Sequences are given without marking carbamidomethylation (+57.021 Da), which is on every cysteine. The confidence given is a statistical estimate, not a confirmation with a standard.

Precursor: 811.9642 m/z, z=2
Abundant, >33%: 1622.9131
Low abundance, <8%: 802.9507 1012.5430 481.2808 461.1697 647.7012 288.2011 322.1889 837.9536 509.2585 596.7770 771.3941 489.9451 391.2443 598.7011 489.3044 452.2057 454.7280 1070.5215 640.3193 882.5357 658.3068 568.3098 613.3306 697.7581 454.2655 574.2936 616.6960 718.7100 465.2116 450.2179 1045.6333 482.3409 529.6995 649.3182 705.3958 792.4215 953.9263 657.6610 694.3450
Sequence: HLAEQSELILVVGSK
Match confidence: 0.60
Could also be: none of these, probability 0.40
Fragment annotation: 322.1889 b3; 454.7280 b8^2+; 489.3044 y5; 802.9507 p-18^2+; 1622.9131 p

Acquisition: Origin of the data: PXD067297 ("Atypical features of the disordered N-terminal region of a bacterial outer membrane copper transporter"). This sample is of Caulobacter vibrioides NA1000 origin. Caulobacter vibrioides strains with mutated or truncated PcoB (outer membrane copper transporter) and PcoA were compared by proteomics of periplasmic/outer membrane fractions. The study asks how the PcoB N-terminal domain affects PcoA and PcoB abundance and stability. Recorded for this sample: strain: NA1000; medium: PYE. Protease for the digest: trypsin. Acquired on timsTOF Pro.